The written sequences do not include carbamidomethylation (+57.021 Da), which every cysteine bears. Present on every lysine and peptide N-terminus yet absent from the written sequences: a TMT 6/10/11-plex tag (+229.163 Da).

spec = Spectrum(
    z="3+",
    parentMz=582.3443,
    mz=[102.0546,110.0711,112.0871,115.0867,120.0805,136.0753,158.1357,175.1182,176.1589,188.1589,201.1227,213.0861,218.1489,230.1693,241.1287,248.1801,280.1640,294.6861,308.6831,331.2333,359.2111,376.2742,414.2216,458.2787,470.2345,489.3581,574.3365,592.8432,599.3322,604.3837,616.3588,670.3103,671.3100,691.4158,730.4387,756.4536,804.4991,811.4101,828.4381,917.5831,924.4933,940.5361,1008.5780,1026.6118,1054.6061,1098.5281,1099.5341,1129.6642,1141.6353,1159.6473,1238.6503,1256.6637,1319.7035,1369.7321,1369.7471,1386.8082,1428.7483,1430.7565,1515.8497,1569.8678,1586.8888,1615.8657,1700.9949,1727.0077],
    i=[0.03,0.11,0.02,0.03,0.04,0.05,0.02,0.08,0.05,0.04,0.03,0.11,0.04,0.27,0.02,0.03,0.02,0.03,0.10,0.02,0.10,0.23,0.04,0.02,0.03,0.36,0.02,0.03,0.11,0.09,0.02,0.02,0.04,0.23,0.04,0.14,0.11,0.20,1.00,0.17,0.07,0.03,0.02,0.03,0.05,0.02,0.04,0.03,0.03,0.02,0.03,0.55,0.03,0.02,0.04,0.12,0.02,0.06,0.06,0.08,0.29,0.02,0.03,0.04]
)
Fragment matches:
y1 +K	376.2742
y2 +I	489.3581
y3 +D	604.3837
y4 +S	691.4158
y5 +L	804.4991
y6 +I	917.5831
y8 +PD	1129.6642
y10 +TR	1386.8082
b1 +E	359.2111
b3 +TR	616.3588
b3^2	308.6831
b5 +PD	828.4381
b7 +IL	1054.6061
b8 +S	1141.6353
b9 +D	1256.6637
b10 +I	1369.7471
b3-17	599.3322
b5-17	811.4101
b6-17	924.4933
b9-18	1238.6503
a7	1026.6118
int LS	201.1227
int PD	213.0861
int TRPD	470.2345
Imm-E	102.0546
Imm-R-17	112.0871
cleaved tag	230.1693
Peptide call: ETRPDILSDIK
ID confidence: almost certain
Also possible: none in contention
Calculated monoisotopic mass: 1744.0136 Da; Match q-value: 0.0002; From protein: HEPN domain-containing protein (NEMVEDRAFT_v1g247395, A7STX9); Protein positions: 1552-1562

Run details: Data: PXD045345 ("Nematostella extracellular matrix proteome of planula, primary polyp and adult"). Taxonomy: Nematostella vectensis. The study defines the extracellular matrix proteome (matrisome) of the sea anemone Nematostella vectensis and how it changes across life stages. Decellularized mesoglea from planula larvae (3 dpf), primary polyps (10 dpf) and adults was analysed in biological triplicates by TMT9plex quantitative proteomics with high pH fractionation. The sample: material: decellularized mesoglea (extracellular matrix). Digestion of the proteins employed trypsin. The instrument in this experiment was Q Exactive.